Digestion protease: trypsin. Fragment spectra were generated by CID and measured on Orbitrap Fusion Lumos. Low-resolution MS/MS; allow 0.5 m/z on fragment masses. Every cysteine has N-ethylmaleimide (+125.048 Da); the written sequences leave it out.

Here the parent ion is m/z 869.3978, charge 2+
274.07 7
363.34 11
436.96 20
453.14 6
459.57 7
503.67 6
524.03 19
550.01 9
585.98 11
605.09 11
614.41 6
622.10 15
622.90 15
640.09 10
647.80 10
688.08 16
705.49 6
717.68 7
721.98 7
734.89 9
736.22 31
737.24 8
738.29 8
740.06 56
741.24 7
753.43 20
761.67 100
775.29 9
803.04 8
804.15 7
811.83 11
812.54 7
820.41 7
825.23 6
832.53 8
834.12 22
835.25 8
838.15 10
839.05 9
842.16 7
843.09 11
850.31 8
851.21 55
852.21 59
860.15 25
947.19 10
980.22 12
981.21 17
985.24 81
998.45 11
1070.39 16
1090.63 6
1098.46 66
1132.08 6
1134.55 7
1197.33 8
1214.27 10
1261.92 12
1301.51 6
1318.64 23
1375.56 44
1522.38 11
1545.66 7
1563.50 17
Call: NTFGGYLNMSESYVR
Match probability: 99%
Not ruled out: none
Formula: C76H112N20O25S | Precursor error: -1.0 ppm | Cleavages seen: 11 of 14 | Measured neutral mass: 1736.781 Da | Order not fixed by the main ion series: G5-Y6, N8-M9, S10-E11
Explained peaks: y2 = 274.07; b3 = 363.34; y3 = 436.96; y4 = 524.03; y9++ = 550.01; b6-H2O = 622.10; b6 = 640.09; b7-NH3 = 736.22; b7-NH3 13C = 737.24; y6 = 740.06; y6 13C = 741.24; b7 = 753.43; y13++ = 761.67; y14++ = 812.54; b8-NH3 = 850.31; p-H2O++ = 860.15; b9-H2O = 980.22; b9-NH3 = 981.21; y8 = 985.24; b9 = 998.45; y9 = 1098.46; b11-NH3 = 1197.33; b11 = 1214.27; y11 = 1318.64; y12 = 1375.56; b14-H2O = 1545.66; b14 = 1563.50